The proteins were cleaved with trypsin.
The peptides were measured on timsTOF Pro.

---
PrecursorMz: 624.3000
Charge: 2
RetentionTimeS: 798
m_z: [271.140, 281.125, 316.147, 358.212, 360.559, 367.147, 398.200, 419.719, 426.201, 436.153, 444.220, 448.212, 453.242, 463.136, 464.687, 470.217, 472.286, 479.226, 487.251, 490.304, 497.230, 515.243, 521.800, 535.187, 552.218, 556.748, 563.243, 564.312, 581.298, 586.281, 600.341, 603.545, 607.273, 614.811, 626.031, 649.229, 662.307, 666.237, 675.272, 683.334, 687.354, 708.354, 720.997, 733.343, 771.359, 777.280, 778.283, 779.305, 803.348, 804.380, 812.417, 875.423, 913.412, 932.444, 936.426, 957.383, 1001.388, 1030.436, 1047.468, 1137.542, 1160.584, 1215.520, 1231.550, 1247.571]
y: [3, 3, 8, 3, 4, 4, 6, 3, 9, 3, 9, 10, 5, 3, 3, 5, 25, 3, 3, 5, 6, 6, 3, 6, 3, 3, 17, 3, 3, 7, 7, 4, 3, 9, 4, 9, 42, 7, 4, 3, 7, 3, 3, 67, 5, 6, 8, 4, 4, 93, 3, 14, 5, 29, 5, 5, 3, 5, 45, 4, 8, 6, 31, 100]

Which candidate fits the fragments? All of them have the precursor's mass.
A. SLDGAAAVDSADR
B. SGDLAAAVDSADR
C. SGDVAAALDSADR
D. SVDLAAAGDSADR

Candidate A.

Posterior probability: 99%
Identified fragments: {"271.14": "internal GAAA", "316.15": "b3", "426.20": "b5-H2O", "448.21": "y4", "487.25": "a6", "497.23": "b6-H2O", "515.24": "b6", "563.24": "y5", "586.28": "b7", "662.31": "y6", "733.34": "y7", "804.38": "y8", "875.42": "y9", "932.44": "y10", "1030.44": "y11-NH3", "1047.47": "y11"}